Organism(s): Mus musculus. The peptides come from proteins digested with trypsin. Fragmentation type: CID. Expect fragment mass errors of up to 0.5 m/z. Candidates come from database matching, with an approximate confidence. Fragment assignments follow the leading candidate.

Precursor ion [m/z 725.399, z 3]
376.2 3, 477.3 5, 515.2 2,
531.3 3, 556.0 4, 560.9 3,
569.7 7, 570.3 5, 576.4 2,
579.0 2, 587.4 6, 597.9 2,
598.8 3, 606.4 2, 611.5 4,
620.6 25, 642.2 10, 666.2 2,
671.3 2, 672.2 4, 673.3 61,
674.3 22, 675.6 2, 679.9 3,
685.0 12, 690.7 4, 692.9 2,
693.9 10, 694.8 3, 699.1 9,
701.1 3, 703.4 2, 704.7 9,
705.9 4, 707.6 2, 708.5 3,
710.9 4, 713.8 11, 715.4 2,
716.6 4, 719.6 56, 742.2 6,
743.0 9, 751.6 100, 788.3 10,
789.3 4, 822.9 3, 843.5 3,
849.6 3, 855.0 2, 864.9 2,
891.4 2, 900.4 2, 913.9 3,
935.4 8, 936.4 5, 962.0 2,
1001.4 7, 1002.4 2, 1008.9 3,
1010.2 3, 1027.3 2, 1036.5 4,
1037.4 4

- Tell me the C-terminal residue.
  The residue is lysine (K).

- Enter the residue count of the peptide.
  Residues: 16.

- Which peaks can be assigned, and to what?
  m/z 751.6: b12++
m/z 673.3: y4+
m/z 719.6: p-H2O+++
m/z 674.3: y4+ 13C
m/z 685.0: b11-H2O++
m/z 693.9: b11++
m/z 788.3: y5+
m/z 935.4: y6+
m/z 1001.4: b8+
m/z 569.7: b9++
m/z 936.4: y6+ 13C
m/z 477.3: y2+
m/z 789.3: y5+ 13C
m/z 1036.5: y7+
m/z 376.2: y1+
m/z 531.3: b3+
m/z 1002.4: b8+ 13C
m/z 715.4: b5+

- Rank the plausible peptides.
  [+229.1629]-SLTPSQGTHTFDPVTK[+229.1629]
Assignment confidence: 99%
Also possible: none in contention

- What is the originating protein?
  AP-3 complex subunit mu-2 (Ap3m2, Q8R2R9), residues 322 to 337.